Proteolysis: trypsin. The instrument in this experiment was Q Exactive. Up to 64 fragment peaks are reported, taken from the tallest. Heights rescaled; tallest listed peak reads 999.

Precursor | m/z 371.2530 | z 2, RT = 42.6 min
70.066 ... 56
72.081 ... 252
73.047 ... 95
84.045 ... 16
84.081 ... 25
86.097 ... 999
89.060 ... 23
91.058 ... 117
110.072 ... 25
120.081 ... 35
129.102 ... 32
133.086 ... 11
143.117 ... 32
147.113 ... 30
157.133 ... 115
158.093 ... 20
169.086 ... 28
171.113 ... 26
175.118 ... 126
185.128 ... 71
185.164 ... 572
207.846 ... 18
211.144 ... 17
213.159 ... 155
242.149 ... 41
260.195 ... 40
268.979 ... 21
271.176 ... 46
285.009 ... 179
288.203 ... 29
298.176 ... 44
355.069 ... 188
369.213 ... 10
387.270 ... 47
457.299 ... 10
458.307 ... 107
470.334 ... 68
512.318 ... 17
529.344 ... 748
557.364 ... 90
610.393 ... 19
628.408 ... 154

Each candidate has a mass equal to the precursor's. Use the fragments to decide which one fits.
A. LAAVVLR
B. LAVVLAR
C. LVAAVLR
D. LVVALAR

C, i.e. LVAAVLR. Count the b and y ions that match: 5 for A, 4 for B, 7 for C and 4 for D.

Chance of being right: 99%
Interpreted peaks:
- imm(L/I), 86.097
- y5, 529.344
- a2, 185.164
- imm(V), 72.081
- b2, 213.159
- y6, 628.408
- y1, 175.118
- y4, 458.307
- y3, 387.270
- y2-NH3, 271.176
- internal VAA, 242.149
- internal VA-CO, 143.117
- y2, 288.203
- internal VA, 171.113
- y1-NH3, 158.093
- y5-NH3, 512.318